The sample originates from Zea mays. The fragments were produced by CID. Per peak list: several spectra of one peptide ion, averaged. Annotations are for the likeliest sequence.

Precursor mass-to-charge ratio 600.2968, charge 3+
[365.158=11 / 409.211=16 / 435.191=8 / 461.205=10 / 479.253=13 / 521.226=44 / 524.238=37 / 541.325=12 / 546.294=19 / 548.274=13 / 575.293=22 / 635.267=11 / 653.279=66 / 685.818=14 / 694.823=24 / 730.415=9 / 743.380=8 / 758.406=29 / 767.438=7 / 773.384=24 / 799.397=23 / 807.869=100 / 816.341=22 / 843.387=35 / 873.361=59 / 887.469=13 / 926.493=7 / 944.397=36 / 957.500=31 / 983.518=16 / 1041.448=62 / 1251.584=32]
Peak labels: 409.211 [y3], 435.191 [int. APEH], 461.205 [int. PEHP], 521.226 [y9^2+], 524.238 [y4], 548.274 [b5], 635.267 [y5-18], 653.279 [y5], 685.818 [y12-18^2+], 694.823 [y12^2+], 730.415 [a7], 758.406 [b7], 807.869 [y14^2+], 816.341 [y6], 843.387 [y15^2+], 873.361 [y7], 926.493 [b9], 944.397 [y8], 983.518 [b10], 1041.448 [y9], 1251.584 [y11]
Peptide matches:
#1 LAPEHPLPAGYEDSFR (confidence 0.99)
Formula: C82H119N21O25
Share of listed intensity explained: 78%
Cleavages seen: 11 of 15
Stretches of unproven order: P3-E4, P6-L7, S14-R16